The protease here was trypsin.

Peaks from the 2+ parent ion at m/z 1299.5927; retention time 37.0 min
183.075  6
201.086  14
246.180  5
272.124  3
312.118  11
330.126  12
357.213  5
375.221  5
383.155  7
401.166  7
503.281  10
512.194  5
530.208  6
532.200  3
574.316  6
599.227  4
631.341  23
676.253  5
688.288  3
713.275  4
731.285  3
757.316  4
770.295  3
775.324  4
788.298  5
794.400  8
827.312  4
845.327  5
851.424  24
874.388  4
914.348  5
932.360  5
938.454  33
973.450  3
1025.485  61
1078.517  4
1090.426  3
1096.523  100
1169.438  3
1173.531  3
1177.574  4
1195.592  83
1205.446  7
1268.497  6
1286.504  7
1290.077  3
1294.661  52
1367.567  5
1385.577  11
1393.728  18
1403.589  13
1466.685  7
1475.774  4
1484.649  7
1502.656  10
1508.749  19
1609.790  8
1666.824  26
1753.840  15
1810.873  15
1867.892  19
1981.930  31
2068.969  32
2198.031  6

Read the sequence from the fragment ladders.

For the precursor at m/z 1299.5927 in charge state 2+, the neutral mass is 2597.171 Da.

y series, reading in from the C-terminus, initial value water plus a proton (19.018):
y2 246.180: +227.162 = possibly K + V
y3 375.221: +129.041 = E
y4 503.281: +128.060 = Q
y5 574.316: +71.035 = A
y6 631.341: +57.025 = G
y7 794.400: +163.059 = Y
y8 851.424: +57.024 = G
y9 938.454: +87.030 = S
y10 1025.485: +87.031 = S
y11 1096.523: +71.038 = A
y12 1195.592: +99.069 = V
y13 1294.661: +99.069 = V
y14 1393.728: +99.067 = V
y15 1508.749: +115.021 = D
y16 1609.790: +101.041 = T
y17 1666.824: +57.034 = G
y18 1753.840: +87.016 = S
y19 1810.873: +57.033 = G
y20 1867.892: +57.019 = G
y? 1981.930: +114.038 = a gap consistent with N, or G + G
y? 2068.969: +87.039 = S
y? 2198.031: +129.062 = E
Final y -> MH+: 400.15 = residues not identified by this step

b ladder as read from the N-terminus, with a proton (1.007) as the base:
b2 201.086: +200.079 = possibly A + E, or C + P
b3 330.126: +129.040 = E
b4 401.166: +71.040 = A
b5 530.208: +129.042 = E
b? 731.285: +201.077 = possibly N + S
b? 788.298: +57.013 = G
b? 845.327: +57.029 = G
b? 932.360: +87.033 = S
b? 1090.426: +158.066 = possibly A + S, or G + T
b? 1205.446: +115.020 = D
b? 1403.589: +198.143 = a gap consistent with V + V
b? 1502.656: +99.067 = V

The steps fix (200.079 Da)EAES(114.038 Da)GGSGTDVVVASSGYGAQE(227.162 Da), where a mass stands for residues that they leave open.

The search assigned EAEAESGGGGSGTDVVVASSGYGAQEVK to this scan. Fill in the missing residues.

200.079 Da is EA, whose residues add up to 200.080.
114.038 Da is GG, whose residues add up to 114.043.
227.162 Da is VK, whose residues add up to 227.163.
Total: 2597.173 Da calculated, 2597.171 Da from the precursor.

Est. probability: 99%
Peak identities: {"y2": 246.180, "y3": 375.221, "y4": 503.281, "y5": 574.316, "y6": 631.341, "y7": 794.400, "y8": 851.424, "y9": 938.454, "y10": 1025.485, "y11": 1096.523, "y12": 1195.592, "y13": 1294.661, "y14": 1393.728, "y15": 1508.749, "y16": 1609.790, "y17": 1666.824, "y18": 1753.840, "y19": 1810.873, "y20": 1867.892, "y22": 1981.930, "y23": 2068.969, "y24": 2198.031, "b2": 201.086, "b3": 330.126, "b4": 401.166, "b5": 530.208, "b8": 731.285, "b9": 788.298, "b10": 845.327, "b11": 932.360, "b13": 1090.426, "b14": 1205.446, "b16": 1403.589, "b17": 1502.656, "y3-H2O": 357.213, "y11-H2O": 1078.517, "y12-H2O": 1177.574, "b2-H2O": 183.075, "b3-H2O": 312.118, "b4-H2O": 383.155, "b5-H2O": 512.194, "b6-H2O": 599.227, "b8-H2O": 713.275, "b9-H2O": 770.295, "b10-H2O": 827.312, "b11-H2O": 914.348, "b15-H2O": 1286.504, "b16-H2O": 1385.577, "b17-H2O": 1484.649, "AEA internal": 272.124}